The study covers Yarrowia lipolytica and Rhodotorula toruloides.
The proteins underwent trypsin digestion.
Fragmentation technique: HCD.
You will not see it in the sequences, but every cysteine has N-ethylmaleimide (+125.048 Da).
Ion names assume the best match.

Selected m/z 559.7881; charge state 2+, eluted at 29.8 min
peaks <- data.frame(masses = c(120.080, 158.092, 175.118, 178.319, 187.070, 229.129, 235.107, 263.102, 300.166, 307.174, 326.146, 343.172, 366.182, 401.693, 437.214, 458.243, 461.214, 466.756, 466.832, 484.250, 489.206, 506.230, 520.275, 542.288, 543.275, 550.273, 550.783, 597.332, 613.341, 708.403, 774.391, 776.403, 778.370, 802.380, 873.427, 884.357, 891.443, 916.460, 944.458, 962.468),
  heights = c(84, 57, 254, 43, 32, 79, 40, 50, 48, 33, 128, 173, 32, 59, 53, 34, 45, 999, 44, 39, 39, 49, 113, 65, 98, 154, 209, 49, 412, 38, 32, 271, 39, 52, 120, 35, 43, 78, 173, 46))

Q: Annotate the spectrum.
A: 175.118 y1, 613.341 y7, 307.174 y7++, 776.403 y8, 466.756 y9++, 187.070 b2, 343.172 b3, 506.230 b4, 366.182 b7++, 802.380 b8, 401.693 b8++, 873.427 b9, 437.214 b9++, 944.458 b10, 158.092 y1-NH3, 229.129 y2-NH3, 300.166 y3-NH3, 458.243 y9-NH3++, 326.146 b3-NH3, 489.206 b4-NH3, 774.391 a8, 916.460 a10, 550.783 p-H2O++

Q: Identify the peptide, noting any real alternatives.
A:
1. ADRYPGAAAAR (prob. 99%)

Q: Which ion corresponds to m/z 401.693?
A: At m/z 401.693: b8++, corresponding to the first 8 residues (ADRYPGAA), charge 2+.

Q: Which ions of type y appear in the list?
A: y1, y7, y8 and y9.

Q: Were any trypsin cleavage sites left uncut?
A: Yes; the enzyme missed 1, after R3.